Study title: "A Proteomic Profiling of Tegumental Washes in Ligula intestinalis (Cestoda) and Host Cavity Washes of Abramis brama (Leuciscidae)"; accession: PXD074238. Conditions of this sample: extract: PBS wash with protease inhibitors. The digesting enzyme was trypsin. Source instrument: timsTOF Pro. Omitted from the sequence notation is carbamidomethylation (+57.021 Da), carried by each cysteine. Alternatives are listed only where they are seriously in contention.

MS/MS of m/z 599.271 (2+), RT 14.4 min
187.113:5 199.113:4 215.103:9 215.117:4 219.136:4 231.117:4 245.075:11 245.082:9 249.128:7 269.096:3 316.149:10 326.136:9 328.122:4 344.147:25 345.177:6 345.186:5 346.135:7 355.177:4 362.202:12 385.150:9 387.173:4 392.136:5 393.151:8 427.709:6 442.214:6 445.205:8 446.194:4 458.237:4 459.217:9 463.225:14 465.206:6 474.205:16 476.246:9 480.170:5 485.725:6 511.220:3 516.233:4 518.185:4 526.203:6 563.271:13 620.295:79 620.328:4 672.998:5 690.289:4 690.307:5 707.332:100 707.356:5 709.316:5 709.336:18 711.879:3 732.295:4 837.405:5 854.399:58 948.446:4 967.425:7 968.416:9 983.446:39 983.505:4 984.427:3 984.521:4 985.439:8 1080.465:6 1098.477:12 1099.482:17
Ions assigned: y3 +QSK (362.202); y4 +N (476.246); y5 +S (563.271); y6 +G (620.295); y7 +S (707.332); y8 +F (854.399); y8(2+) (427.709); y9 +E (983.446); y10 +D (1098.477); b2 +VD (215.103); b3 +E (344.147); y3-NH3 (345.177); y4-H2O (458.237); y4-NH3 (459.217); y7-NH3 (690.307); y10-H2O (1080.465); b3-H2O (326.136); a3 (316.149); int DE (245.075); int SGSN (346.135)
Putative peptide: VDEFSGSNQSK
Match probability: 0.99
Mods: none; Calculated mass: 1196.5309 Da; Bonds covered: 8 of 10